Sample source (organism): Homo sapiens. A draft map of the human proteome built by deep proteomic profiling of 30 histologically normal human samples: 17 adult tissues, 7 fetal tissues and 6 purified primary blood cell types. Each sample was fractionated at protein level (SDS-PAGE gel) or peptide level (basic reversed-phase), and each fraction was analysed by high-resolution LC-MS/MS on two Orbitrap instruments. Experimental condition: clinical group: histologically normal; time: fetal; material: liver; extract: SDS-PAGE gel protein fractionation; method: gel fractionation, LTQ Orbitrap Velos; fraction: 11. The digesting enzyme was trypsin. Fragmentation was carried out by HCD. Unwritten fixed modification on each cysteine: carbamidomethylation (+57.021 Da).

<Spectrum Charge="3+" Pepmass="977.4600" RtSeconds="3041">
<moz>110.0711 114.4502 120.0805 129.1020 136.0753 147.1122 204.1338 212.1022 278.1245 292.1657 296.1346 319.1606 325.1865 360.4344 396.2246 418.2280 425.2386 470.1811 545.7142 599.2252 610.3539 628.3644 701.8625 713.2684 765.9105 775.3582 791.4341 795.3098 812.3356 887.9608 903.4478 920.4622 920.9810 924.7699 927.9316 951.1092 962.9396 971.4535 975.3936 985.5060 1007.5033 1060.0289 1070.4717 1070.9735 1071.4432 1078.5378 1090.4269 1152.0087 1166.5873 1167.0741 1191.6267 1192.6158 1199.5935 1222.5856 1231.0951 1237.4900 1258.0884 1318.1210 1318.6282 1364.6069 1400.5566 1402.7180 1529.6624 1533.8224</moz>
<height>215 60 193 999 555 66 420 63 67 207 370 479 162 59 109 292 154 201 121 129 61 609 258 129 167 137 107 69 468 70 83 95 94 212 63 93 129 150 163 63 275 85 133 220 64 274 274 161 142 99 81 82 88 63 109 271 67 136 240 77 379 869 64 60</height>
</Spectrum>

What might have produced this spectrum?
1. [Carbamyl]-GTHMENVYDFYKPNLASEYPIVDGK (98%)

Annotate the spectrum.
m/z 110.07: H immonium
m/z 120.08: F immonium
m/z 129.10: y(1)-H2O
m/z 136.08: Y immonium
m/z 147.11: y(1)
m/z 204.13: y(2)
m/z 212.10: int(PN)
m/z 292.17: int(YK)
m/z 319.16: y(3)
m/z 325.19: int(PNL)
m/z 396.22: int(PNLA)
m/z 418.23: y(4)
m/z 425.24: int(PIVD)
m/z 470.18: b(4)
m/z 545.71: b(9)^2
m/z 599.23: b(5)
m/z 610.35: y(6)-H2O
m/z 628.36: y(6)
m/z 701.86: y(13)^2
m/z 713.27: b(6)
m/z 765.91: y(14)^2
m/z 791.43: y(7)
m/z 795.31: b(7)-NH3
m/z 812.34: b(7)
m/z 903.45: y(8)-NH3
m/z 920.46: y(8)
m/z 920.98: y(16)^2
m/z 971.45: p-H2O^3
m/z 975.39: b(8)
m/z 1007.50: y(9)
m/z 1060.03: y(18)^2
m/z 1070.47: b(18)^2
m/z 1070.97: b(18)^2+i
m/z 1078.54: y(10)
m/z 1090.43: b(9)
m/z 1152.01: b(19)^2
m/z 1166.59: y(20)^2
m/z 1191.63: y(11)
m/z 1222.59: y(21)-NH3^2
m/z 1231.10: y(21)^2
m/z 1237.49: b(10)
m/z 1400.56: b(11)
m/z 1402.72: y(13)

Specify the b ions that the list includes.
b4, b5, b6, b7, b8, b9, b10, b11, b18 and b19.